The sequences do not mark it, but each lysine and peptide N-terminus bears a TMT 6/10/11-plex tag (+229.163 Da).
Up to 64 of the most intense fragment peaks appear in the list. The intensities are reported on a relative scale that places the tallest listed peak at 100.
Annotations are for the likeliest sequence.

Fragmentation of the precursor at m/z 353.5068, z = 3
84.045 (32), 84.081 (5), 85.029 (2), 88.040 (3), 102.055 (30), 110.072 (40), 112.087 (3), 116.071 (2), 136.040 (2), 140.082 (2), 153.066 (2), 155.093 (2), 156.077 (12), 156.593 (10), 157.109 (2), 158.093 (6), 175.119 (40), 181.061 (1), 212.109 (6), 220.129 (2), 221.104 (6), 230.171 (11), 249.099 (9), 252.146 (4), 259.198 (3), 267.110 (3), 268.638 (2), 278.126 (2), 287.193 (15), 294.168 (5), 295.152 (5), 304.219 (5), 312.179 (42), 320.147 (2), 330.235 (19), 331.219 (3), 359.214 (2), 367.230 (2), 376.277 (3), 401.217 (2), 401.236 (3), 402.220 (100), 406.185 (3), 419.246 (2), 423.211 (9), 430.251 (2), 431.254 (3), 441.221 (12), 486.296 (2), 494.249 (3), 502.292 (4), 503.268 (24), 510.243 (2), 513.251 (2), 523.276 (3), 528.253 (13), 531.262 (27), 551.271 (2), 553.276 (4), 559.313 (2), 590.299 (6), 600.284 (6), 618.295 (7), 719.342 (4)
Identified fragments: {"y1 +R": 175.12, "y2 +H": 312.18, "y2(2+)": 156.59, "y3 +E": 441.22, "y4 +S": 528.25, "b1 +G": 287.19, "b2 +D": 402.22, "b3 +Q[Deamidated]": 531.26, "b4 +S": 618.30, "y1-18": 157.11, "y1-17": 158.09, "y2-18": 294.17, "y2-17": 295.15, "y3-18": 423.21, "y3-18(2+)": 212.11, "y4-18": 510.24, "y5-18(2+)": 320.15, "b3-18": 513.25, "b4-18": 600.28, "a1": 259.20, "a3": 503.27, "a4": 590.30, "int(EH-18)": 249.10, "int(EH)": 267.11, "E-18 immonium": 84.05, "D immonium": 88.04, "E immonium": 102.06, "H immonium": 110.07, "R-17 immonium": 112.09, "cleaved tag": 230.17}
Matches:
#1 GDQ[Deamidated]SEHR (99%)
Modified residues: deamidation on Q3
Molecular formula: C39[13C]4H68N13[15N]O17
Precursor mass error: -0.5 ppm
Share of listed intensity explained: 80%
Species: Mus musculus
Order not shown by the fragments: none

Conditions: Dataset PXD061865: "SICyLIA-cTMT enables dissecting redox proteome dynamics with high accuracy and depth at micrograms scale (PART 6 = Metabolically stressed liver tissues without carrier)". Derived from Mus musculus. This study develops SICyLIA-TMT, which labels reduced and reversibly oxidized cysteines with light and heavy iodoacetamide and multiplexes samples with TMT, to quantify cysteine oxidation and protein levels together. This part measures liver tissue from leptin-deficient obese ob/ob mice and lean wild-type mice without a carrier channel, with all samples mixed in one TMT set. Recorded for this sample: strain: C57BL/6J background; material: liver; tmt channels: wild type and ob/ob mouse livers. Digestion protease: trypsin. Acquisition instrument: Orbitrap Fusion Lumos. Multiply charged fragments may be listed at their singly charged m/z, since the data were charge-deconvoluted.